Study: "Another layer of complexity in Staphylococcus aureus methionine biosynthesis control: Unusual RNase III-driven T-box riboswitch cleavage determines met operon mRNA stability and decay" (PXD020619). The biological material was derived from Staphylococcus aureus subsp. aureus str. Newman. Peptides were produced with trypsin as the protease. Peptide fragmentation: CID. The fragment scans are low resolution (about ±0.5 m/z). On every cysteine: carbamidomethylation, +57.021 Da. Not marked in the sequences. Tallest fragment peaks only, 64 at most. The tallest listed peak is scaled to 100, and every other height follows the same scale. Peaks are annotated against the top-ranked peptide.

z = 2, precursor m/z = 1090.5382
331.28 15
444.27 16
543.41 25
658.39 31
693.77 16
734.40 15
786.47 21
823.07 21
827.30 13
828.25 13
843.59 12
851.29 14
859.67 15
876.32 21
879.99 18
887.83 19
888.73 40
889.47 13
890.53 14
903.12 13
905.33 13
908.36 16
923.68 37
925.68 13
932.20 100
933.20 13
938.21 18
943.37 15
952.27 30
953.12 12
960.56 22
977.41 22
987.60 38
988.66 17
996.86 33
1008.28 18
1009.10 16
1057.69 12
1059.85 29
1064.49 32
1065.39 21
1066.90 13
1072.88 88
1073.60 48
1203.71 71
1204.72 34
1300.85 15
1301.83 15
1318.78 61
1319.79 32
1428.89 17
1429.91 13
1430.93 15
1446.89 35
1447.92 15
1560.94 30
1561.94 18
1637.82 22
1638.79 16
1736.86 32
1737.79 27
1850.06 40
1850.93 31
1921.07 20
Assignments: 331.28 is y(3) +ALK; 444.27 is y(4) +I; 543.41 is y(5) +V; 658.39 is y(6) +D; 786.47 is y(7) +K; 988.66 is y(9) +TT; 1203.71 is y(11) +TN; 1318.78 is y(12) +D; 1446.89 is y(13) +Q; 1560.94 is y(14) +N; 888.73 is y(16)++ +NT; 932.20 is y(17)++ +S; 996.86 is y(18)++ +E; 734.40 is b(7); 977.41 is b(9) +QD; 1637.82 is b(15); 1736.86 is b(16) +V; 1850.06 is b(17) +I; 925.68 is b(17)++; 1921.07 is b(18) +A; 1300.85 is y(12)-H2O; 1301.83 is y(12)-NH3; 1428.89 is y(13)-H2O; 987.60 is y(18)-H2O++; 960.56 is b(9)-NH3; 1204.72 is y(11) isotope; 1319.79 is y(12) isotope; 1429.91 is y(13)-H2O isotope; 1447.92 is y(13) isotope; 1561.94 is y(14) isotope; 1638.79 is b(15) isotope; 1737.79 is b(16) isotope; 1850.93 is b(17) isotope
Leading candidate: STESNTNQDTNTTKDVIALK
Chance of being right: 99%
Elemental formula: C88H150N26O38
Calculated mass: 2179.0604 Da
Matched intensity: 60%
Bond coverage: 14 of 19
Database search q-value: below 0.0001
Protein: Uncharacterized protein (NWMN_0364, A0A0H3K685)
Position in protein: 30-49
Order not shown by the fragments: S1-T2, N5-T6, T10-N11, L19-K20